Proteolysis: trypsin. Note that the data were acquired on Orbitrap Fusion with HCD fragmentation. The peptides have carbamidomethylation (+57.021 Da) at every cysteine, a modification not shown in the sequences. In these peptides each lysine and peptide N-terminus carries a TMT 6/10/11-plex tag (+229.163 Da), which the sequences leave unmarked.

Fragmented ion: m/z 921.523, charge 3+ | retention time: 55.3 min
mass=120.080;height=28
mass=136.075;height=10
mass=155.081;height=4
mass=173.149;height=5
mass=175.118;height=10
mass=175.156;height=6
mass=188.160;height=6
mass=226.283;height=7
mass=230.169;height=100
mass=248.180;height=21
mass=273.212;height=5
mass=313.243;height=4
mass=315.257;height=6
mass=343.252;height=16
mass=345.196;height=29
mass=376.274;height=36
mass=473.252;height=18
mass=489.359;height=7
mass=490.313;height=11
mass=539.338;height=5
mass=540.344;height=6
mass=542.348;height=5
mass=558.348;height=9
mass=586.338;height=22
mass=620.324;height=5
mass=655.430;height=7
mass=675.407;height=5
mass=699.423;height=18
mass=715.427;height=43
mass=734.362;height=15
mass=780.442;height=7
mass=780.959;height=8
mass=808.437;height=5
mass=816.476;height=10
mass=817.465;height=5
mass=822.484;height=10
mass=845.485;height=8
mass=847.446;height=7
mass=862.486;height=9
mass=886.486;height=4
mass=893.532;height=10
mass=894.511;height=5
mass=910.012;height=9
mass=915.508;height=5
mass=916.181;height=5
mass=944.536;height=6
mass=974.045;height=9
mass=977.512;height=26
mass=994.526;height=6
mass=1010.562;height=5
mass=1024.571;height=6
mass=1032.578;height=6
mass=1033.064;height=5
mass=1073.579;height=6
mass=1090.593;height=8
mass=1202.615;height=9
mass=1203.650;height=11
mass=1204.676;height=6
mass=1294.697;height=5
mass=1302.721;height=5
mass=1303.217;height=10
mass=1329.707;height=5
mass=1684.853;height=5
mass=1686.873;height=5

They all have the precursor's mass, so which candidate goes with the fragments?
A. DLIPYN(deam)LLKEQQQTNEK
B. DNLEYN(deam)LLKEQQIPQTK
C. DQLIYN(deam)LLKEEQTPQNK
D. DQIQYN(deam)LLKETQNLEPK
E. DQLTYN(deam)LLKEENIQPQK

Choose C, DQLIYN(deam)LLKEEQTPQNK.

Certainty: 0.99
Peaks accounted for: 230.169 is intact tag, 715.427 is y4, 376.274 is y1, 345.196 is b1, 977.512 is b6, 586.338 is b3, 473.252 is b2, 699.423 is b4, 490.313 is y2, 893.532 is y11^2, 816.476 is y5, 136.075 is immonium Y, 862.486 is b5, 910.012 is b11^2, 974.045 is b12^2, 1202.615 is y8, 558.348 is a3, 1090.593 is b7, 845.485 is b10^2, 780.442 is y9^2, 1073.579 is y7, 1032.578 is y13^2, 944.536 is y6, 1024.571 is b13^2, 915.508 is precursor-H2O^3